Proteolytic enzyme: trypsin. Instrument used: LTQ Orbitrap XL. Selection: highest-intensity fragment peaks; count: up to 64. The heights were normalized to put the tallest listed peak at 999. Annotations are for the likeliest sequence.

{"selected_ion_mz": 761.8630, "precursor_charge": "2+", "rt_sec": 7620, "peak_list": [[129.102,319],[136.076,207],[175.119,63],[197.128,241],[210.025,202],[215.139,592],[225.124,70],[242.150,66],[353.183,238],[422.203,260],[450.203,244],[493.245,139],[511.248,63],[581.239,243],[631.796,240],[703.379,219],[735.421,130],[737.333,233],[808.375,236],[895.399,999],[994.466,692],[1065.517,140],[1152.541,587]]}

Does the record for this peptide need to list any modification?
No, there is none to report.

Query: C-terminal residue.
Lysine (K).

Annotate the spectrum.
y9 (895.399), y10 (994.466), a2 (215.139), y12 (1152.541), y1-H2O (129.102), y4 (450.203), y5 (581.239), y13-H2O 2+ (631.796), b3-H2O (353.183), y8 (808.375), y7 (737.333), y11 (1065.517), b2-H2O (225.124), internal-IQ (242.150), b5-H2O (511.248)

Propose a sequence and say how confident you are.
EIQSAVSAGVMGMDK
Match confidence: 0.99

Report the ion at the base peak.
For m/z 895.399, the assignment is y9: the last 9 residues (SAGVMGMDK), charge 1+.